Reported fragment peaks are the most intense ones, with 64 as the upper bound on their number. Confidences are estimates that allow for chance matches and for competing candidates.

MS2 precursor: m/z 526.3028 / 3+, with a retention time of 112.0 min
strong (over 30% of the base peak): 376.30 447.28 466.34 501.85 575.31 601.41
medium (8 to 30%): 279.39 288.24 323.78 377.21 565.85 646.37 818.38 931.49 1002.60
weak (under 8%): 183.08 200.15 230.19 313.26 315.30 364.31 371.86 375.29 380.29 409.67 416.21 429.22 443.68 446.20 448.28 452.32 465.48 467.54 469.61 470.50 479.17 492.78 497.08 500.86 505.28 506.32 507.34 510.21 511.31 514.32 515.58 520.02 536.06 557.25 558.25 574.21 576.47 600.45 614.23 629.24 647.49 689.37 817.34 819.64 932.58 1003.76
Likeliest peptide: [TMT6plex]-WIC[Carbamidomethyl]ELAQAK[TMT6plex] (confident)
Precursor error: +1.1 ppm | Matched intensity: 82% | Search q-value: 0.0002 | Taxon: Paratrimastix pyriformis | Measured neutral mass: 1575.887 Da | Order taken from the database: I2-C3
Assigned peaks: 288.24 y3²⁺; 323.78 y4²⁺; 376.30 y1; 377.21 y1 iso1; 380.29 y5²⁺; 409.67 b4²⁺; 416.21 b1; 447.28 y2; 448.28 y2 iso1; 466.34 b5²⁺; 492.78 b6-H2O²⁺; 501.85 b6²⁺; 565.85 b7²⁺; 575.31 y3; 576.47 y3 iso1; 601.41 b8²⁺; 646.37 y4; 647.49 y4 iso1; 689.37 b3; 818.38 b4; 931.49 b5; 932.58 b5 iso1; 1002.60 b6; 1003.76 b6 iso1

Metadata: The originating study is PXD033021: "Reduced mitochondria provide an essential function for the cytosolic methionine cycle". Sample organism: Paratrimastix pyriformis. The sample: material: cells; tmt channels: differential centrifugation subcellular fractions (LOPIT). Proteins were subjected to digestion with trypsin. The mass spectrometer used was Orbitrap Fusion, with CID as the fragmentation method. Fragments were measured at unit resolution, so match them within 0.5 m/z.